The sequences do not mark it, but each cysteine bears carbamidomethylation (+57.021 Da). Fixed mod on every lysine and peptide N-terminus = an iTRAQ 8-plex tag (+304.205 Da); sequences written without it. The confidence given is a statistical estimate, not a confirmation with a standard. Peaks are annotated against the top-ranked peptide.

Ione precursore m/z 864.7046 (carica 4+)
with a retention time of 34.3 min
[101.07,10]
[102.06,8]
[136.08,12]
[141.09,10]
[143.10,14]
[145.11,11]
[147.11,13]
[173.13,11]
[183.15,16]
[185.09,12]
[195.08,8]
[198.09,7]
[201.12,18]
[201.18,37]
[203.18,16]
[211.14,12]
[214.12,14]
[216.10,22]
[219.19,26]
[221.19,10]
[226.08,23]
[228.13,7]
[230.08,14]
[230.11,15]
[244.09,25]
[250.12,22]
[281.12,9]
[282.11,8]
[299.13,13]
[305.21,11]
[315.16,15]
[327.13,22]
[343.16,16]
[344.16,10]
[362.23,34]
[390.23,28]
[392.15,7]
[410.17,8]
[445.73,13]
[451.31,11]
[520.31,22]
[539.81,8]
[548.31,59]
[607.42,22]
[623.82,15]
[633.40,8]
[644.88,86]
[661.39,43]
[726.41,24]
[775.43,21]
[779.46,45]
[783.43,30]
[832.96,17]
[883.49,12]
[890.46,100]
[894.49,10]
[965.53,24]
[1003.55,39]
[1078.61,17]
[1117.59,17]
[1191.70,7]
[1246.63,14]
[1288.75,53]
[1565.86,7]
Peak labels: 451.31 -> y1, 607.42 -> y2, 779.46 -> y4, 390.23 -> y4(2+), 894.49 -> y5, 965.53 -> y6, 1078.61 -> y7, 539.81 -> y7(2+), 1191.70 -> y8, 1288.75 -> y9, 644.88 -> y9(2+), 726.41 -> y10(2+), 1565.86 -> y11, 783.43 -> y11(2+), 832.96 -> y12(2+), 883.49 -> y13(2+), 362.23 -> b1, 548.31 -> b2, 661.39 -> b3, 775.43 -> b4, 890.46 -> b5, 1003.55 -> b6, 1117.59 -> b7, 1246.63 -> b8, 520.31 -> a2, 633.40 -> a3, 173.13 -> TV-CO internal, 183.15 -> PI-CO internal, 198.09 -> NT-H2O internal, 201.12 -> TV internal, 211.14 -> PI internal, 214.12 -> VN internal, 216.10 -> NT internal, 226.08 -> NE-H2O internal, 228.13 -> IN internal, 230.08 -> ND internal, 230.11 -> TQ internal, 244.09 -> NE internal, 315.16 -> TVN internal, 343.16 -> IND internal, 101.07 -> imm(Q), 102.06 -> imm(E), 136.08 -> imm(Y), 305.21 -> intact tag
Assignment: GWINDINETQNTTVNYPIIADGDRK - 0.99
Molecular formula: C137[13C]14H239N41[15N]2O49 | Calculated mass: 3454.7942 Da | Precursor error: -1.4 ppm | Intensity explained: 78% | Bonds covered: 20 of 24 | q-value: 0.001 | Source protein: Peroxiredoxin (MAE_36510, B0JNP3) | Residues: 79-103 | Taxon: Microcystis aeruginosa | Precursor neutral mass: 3454.789 Da

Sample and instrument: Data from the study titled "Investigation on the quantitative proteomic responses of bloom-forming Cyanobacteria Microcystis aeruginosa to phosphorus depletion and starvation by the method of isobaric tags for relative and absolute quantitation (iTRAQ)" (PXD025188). Source species: Microcystis aeruginosa. Recorded for this sample: strain: FACHB-905; material: cells; medium: BG-11 with varied phosphorus; time: 7 days; mixed conditions: phosphorus 5.4 mg/L (2 replicates), 0.054 mg/L (3 replicates), 0 mg/L (3 replicates); fraction: SCX fraction 10. Cleavage enzyme: trypsin. Fragmentation: HCD; instrument: Q Exactive HF.